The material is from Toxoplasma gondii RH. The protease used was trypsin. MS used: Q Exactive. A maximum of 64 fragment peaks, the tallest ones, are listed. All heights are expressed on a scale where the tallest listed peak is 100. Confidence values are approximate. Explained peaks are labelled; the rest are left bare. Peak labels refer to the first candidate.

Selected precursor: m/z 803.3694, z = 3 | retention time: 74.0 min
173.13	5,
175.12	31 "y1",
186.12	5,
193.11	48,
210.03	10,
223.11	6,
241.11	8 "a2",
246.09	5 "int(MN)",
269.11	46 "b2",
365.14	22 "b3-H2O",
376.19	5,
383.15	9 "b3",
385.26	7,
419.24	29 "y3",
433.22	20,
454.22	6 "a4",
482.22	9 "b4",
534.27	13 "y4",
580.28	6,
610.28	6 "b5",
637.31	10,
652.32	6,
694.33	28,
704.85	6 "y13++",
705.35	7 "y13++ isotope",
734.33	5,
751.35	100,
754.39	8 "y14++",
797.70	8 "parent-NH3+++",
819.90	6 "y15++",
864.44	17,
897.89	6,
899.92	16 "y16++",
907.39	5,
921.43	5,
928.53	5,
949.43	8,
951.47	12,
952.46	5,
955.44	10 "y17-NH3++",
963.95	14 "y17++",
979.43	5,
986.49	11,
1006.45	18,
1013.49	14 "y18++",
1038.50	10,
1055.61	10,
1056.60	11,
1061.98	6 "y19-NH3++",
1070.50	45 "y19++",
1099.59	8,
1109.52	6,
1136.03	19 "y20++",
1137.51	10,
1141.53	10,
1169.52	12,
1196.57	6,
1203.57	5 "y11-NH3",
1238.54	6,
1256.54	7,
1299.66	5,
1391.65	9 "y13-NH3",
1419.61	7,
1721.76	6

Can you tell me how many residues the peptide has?
21 residues.

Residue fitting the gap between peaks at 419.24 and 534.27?
Gap 115.03: aspartate (D), residue mass 115.03.

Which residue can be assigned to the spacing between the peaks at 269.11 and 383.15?
A residue mass of 114.04, that of asparagine (N), matches the observed gap of 114.04.

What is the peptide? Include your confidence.
HMNVQC[Carbamidomethyl]MVSTGGTSLRDDIMR
Estimated probability: 99%
Runners-up: none found

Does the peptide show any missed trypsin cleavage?
Missed cleavages: 1; C-terminal to R16.

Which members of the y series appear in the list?
y1, y3, y4, y13, y14, y15, y16, y17, y18, y19 and y20.

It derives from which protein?
RNA helicase (BN1205_097040, B6K8Y9), residues 196 to 216.

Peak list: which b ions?
b2, b3, b4 and b5.